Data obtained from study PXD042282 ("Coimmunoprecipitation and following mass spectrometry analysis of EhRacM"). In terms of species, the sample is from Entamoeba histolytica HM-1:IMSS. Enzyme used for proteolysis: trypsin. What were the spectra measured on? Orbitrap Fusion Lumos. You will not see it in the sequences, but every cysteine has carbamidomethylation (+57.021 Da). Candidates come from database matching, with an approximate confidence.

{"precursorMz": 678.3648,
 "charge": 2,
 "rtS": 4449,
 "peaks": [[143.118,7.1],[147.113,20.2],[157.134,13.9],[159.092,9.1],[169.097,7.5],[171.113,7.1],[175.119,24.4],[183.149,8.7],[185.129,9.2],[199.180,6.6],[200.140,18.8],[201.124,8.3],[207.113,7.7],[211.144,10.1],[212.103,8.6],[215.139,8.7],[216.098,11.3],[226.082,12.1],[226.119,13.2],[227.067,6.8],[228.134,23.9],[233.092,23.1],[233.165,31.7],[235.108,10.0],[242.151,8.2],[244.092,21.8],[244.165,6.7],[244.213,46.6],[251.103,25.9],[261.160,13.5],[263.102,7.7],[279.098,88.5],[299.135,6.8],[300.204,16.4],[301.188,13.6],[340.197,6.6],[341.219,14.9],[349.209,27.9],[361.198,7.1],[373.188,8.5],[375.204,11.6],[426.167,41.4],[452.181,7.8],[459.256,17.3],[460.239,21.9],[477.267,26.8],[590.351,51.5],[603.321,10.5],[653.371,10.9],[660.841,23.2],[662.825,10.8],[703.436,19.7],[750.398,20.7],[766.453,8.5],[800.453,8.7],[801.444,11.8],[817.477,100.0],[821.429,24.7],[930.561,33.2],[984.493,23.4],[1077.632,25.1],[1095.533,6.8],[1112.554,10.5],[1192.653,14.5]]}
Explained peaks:
y7: 817.477
b2: 279.098
y5: 590.351
b3: 426.167
y8: 930.561
int FI-28: 233.165
y3: 349.209
y4: 477.267
a2: 251.103
y9: 1077.632
int IN: 228.134
y4-17: 460.239
y1: 147.113
y6: 703.436
int IN-28: 200.140
y4-18: 459.256
int INI: 341.219
y10: 1192.653
int FI: 261.160
int FIN: 375.204
int DF-28: 235.108
y7-17: 800.453
int IQ: 242.151
int DF: 263.102
Shortlist: {"YDFINIIQTTK": "almost certain"}
Chemical formula: C63H98N14O19
Explained intensity: 57%
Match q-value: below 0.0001
Species: Entamoeba histolytica
Neutral mass: 1354.715 Da
Order not shown by the fragments: none